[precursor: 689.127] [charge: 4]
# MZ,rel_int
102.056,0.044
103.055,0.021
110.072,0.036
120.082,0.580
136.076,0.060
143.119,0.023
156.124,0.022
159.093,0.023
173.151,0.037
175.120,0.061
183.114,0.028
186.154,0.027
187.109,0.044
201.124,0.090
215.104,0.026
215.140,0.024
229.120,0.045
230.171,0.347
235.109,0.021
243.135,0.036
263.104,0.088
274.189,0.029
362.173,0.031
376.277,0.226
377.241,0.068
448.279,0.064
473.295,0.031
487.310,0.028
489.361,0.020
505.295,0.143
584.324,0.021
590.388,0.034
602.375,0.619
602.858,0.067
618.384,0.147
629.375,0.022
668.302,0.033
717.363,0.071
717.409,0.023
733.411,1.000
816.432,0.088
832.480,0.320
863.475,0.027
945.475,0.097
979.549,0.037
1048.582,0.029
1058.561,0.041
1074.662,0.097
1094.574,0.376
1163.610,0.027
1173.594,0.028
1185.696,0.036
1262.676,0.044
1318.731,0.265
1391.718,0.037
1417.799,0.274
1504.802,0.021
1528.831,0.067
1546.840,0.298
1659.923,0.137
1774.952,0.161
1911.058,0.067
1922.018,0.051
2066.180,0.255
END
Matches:
1. (+229.16)-FAGIDVFDIEVDEK(+229.16)DPEK(+229.16) - 99%
Modified residues: a TMT 6/10/11-plex tag on the N-terminus, a TMT 6/10/11-plex tag on K14 and a TMT 6/10/11-plex tag on K18
Chemical formula: C117[13C]12H200N23[15N]3O39
Share of listed intensity explained: 82%
Cleavages seen: 14 of 17
From protein: Malic enzyme (NAD-binding) (maeA, Q0K6Z3)
Protein positions: 117-134
Neutral mass: 2752.479 Da
Stretches of unproven order: D12-E13, K14-D15, P16-E17
Ion assignments:
  376.277 y1
  602.375 y3
  1074.662 y5
  1318.731 y7
  1417.799 y8
  1546.840 y9
  1659.923 y10
  1774.952 y11
  1922.018 y12
  377.241 b1
  448.279 b2
  505.295 b3
  618.384 b4
  733.411 b5
  832.480 b6
  979.549 b7
  1094.574 b8
  487.310 y2-H2O
  1185.696 y6-H2O
  1528.831 y9-H2O
  590.388 a4
  187.109 internal DV-CO
  201.124 internal ID-CO
  215.104 internal DV
  215.140 internal IE-CO
  229.120 internal ID
  235.109 internal FD-CO
  243.135 internal IE
  263.104 internal FD
  362.173 internal DVF
  473.295 internal K(+229.16)D
  717.363 internal DEK(+229.16)D
  102.056 immonium E
  120.082 immonium F
  230.171 whole tag

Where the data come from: Origin (species): Cupriavidus necator H16. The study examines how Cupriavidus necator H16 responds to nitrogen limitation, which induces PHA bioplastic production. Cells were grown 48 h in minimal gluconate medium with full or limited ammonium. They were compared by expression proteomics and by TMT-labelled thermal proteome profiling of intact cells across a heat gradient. The digesting enzyme was trypsin. The spectra were recorded on Q Exactive. Fragments with a clear isotope pattern were recalculated as singly charged ions.